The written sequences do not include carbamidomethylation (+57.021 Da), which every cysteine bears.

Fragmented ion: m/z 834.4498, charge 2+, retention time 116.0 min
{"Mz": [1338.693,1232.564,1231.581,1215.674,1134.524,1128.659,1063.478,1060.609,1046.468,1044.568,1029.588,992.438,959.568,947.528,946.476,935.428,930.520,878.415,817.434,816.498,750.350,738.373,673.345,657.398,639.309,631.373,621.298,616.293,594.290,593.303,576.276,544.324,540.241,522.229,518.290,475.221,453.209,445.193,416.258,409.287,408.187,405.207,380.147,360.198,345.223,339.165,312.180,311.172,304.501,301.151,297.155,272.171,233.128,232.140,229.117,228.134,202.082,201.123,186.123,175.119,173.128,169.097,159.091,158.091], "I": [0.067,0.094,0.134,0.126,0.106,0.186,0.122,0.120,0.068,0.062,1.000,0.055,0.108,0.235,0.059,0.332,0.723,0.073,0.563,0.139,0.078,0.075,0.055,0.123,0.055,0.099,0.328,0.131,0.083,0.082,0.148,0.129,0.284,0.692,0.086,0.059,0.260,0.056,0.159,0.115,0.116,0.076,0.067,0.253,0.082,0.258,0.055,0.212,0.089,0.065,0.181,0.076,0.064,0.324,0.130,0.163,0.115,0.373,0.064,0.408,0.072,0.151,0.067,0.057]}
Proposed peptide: [Gln->pyro-Glu]-QNLNSVVICLQALGR [confident]
Modified residues: cyclisation to pyroglutamate on the N-terminus; Calculated mass: 1666.8825 Da; Precursor error: +1.5 ppm; Intensity explained: 58%; Backbone bonds with an ion: 12 of 14; Observed mass: 1666.885 Da
Peak labels: 1029.588 [y9], 930.520 [y8], 522.229 [b5-H2O], 817.434 [y7], 175.119 [y1], 621.298 [b6-H2O], 232.140 [y2], 540.241 [b5], 453.209 [b4], 339.165 [b3], 311.172 [a3], 1128.659 [y10], 228.134 [int(NL)], 416.258 [y4], 544.324 [y5], 1215.674 [y11], 657.398 [y6], 202.082 [int(NS)], 345.223 [y3], 738.373 [b7], 301.151 [int(NSV)], 158.091 [y1-NH3], 639.309 [b6]

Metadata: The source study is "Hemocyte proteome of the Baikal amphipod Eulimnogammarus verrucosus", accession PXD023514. Descriptive proteome of circulating hemocytes from the Lake Baikal endemic amphipod Eulimnogammarus verrucosus, to catalogue hemocyte proteins including immune-related ones. Two protein extracts were prepared, one with and one without SDS to improve membrane protein recovery, each measured in three technical replicates. Experimental condition: organism: Eulimnogammarus verrucosus; material: hemocytes. The sample was digested using trypsin. The mass spectrometer was Q Exactive.